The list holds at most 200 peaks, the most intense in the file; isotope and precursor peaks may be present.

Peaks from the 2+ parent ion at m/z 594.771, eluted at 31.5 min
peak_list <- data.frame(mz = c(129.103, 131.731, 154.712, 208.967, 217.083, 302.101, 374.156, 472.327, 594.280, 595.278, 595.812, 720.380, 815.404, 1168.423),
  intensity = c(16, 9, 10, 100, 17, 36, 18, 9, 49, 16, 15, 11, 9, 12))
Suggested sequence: TDLDNKQPEE, tentative, 60% or something unlisted, tentative, 40%
Neutral mass: 1187.527 Da
Ions assigned: {"374.16": "y3", "217.08": "b2", "815.40": "b7"}

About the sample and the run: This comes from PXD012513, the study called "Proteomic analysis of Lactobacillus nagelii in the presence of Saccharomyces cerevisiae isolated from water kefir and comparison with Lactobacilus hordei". Sample details: organism: Liquorilactobacillus hordei; strain: TMW 1.1822; material: whole culture cells; treatment: none (single culture); time: 10 hour; medium: water kefir medium. Proteins were proteolysed with trypsin. Instrument used: Q Exactive HF. Fragmentation used: HCD.